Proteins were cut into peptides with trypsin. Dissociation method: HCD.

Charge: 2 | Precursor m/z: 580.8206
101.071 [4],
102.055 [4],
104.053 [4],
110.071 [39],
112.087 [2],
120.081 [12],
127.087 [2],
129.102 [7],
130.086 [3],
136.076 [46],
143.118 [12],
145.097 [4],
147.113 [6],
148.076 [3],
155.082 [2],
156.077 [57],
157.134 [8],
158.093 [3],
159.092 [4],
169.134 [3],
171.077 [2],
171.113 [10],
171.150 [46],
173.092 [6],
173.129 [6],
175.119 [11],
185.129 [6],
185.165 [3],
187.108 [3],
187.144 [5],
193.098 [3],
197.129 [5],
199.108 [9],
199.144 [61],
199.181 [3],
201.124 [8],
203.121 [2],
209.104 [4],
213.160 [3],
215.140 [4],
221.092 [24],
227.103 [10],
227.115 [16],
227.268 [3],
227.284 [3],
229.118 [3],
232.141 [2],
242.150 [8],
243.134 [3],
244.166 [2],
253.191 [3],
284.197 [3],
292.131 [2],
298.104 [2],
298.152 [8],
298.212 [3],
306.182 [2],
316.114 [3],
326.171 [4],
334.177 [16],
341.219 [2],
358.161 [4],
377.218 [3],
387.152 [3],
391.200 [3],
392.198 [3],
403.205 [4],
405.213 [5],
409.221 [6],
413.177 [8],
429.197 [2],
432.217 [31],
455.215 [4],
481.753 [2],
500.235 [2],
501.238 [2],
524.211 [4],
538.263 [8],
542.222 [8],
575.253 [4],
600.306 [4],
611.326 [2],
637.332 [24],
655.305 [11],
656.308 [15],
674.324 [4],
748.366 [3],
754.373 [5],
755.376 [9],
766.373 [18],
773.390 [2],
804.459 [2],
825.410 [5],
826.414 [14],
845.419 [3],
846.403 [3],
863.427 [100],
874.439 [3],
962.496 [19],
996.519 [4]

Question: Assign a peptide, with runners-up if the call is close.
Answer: VVVPEVEFSR (99%)

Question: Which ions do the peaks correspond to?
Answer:
102.055 imm(E)
112.087 imm(R-NH3)
120.081 imm(F)
158.093 y(1)-NH3
171.150 a(2)
175.119 y(1)
199.144 b(2)
298.212 b(3)
326.171 internal VPE
358.161 internal EVE
392.198 y(3)-NH3
409.221 y(3)
432.217 y(7)++
455.215 internal PEVE
481.753 y(8)++
538.263 y(4)
637.332 y(5)
748.366 y(6)-H2O
766.373 y(6)
845.419 y(7)-H2O
846.403 y(7)-NH3
863.427 y(7)
962.496 y(8)

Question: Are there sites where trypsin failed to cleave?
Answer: Missed sites: 0.